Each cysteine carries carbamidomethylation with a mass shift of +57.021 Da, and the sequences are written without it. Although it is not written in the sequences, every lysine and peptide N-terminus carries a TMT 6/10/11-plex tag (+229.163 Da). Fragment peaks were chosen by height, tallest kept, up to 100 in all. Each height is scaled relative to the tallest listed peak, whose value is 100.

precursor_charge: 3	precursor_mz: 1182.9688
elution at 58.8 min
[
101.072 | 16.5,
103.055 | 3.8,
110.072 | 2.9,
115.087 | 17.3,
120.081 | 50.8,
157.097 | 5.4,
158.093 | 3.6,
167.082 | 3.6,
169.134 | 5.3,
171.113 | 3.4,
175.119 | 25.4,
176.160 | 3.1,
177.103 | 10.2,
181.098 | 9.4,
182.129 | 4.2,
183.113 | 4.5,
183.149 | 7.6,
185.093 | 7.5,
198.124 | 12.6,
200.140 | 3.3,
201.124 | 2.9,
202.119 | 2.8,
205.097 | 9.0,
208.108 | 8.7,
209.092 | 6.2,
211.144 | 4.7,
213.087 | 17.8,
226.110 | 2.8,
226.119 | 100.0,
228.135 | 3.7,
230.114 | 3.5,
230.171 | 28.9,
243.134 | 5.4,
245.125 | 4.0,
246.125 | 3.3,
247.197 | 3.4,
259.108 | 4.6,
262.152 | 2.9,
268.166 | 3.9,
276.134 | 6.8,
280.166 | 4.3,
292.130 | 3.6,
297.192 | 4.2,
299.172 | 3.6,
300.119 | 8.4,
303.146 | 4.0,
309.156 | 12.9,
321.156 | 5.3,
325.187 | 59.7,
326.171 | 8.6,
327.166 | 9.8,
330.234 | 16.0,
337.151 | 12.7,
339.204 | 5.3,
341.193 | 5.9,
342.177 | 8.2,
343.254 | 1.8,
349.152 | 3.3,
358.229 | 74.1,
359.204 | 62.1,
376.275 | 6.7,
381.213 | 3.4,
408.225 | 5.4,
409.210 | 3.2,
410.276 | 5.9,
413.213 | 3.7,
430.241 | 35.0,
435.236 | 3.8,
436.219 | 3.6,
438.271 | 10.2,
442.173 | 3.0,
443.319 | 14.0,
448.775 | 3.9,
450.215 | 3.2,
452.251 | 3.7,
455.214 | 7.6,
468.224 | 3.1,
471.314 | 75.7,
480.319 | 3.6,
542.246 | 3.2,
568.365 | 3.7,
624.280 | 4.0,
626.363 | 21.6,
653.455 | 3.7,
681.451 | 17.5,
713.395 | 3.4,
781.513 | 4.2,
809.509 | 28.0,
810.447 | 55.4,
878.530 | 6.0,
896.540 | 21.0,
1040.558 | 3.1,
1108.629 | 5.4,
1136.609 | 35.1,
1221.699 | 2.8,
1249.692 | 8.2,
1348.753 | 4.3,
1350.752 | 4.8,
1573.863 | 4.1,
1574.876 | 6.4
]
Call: QIPLQSPDLEFGSGFQPQVLPTQPSPVAPSR
How sure: 99%
Precursor mass error: +3.5 ppm | Protein's organism: Mus musculus | Neutral mass: 3545.885 Da | Order not fixed by the main ion series: P7-D8, F11-Q16, P17-Q18, P21-Q23, P26-V27
What each peak is: imm. Q (101.072), imm. F (120.081), int SP-CO (157.097), y1-NH3 (158.093), int SP-H2O (167.082), int VA (171.113), y1 (175.119), int FG-CO (177.103), int IP-CO (183.149), int SP (185.093), int QP-CO (198.124), int QV-CO (200.140), int TQ-CO (202.119), int FG (205.097), int IP (211.144), int PD (213.087), int QP (226.119), int QV (228.135), int TQ (230.114), tag ion (230.171), int LE (243.134), y2-NH3 (245.125), y2 (262.152), int PVA (268.166), int FQ (276.134), int FGS (292.130), int SPD (300.119), int PTQ-H2O (309.156), int PQV (325.187), int PDL (326.171), int PTQ (327.166), a1 (330.234), int PLQ (339.204), y3-H2O (341.193), y3-NH3 (342.177), int FGSG (349.152), b1 (358.229), y3 (359.204), int PSPV (381.213), y4-NH3 (413.213), y4 (430.241), int PQVL (438.271), a2 (443.319), int PSPVA (452.251), int PDLE (455.214), b2 (471.314), b3 (568.365), y6 (626.363), a4 (653.455), b4 (681.451), y7 (713.395), a5 (781.513), b5 (809.509), y8 (810.447), b6-H2O (878.530), b6 (896.540), b8 (1108.629), y11 (1136.609), b9 (1221.699), y12 (1249.692), y13 (1348.753), b10 (1350.752), y15 (1573.863), y15 iso1 (1574.876)

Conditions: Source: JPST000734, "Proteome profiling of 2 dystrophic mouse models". Sample source (organism): Mus musculus. The sample: strain: C57BL/6 background; material: tibialis anterior muscle; health: mixed: healthy and Duchenne muscular dystrophy models; time: 16 weeks of age; multiplexed genotypes: wild type, mdx, mdx52 (3 mice each); fraction: IEF fraction 43. Digested with trypsin. Acquisition details: instrument Q Exactive, fragmentation HCD.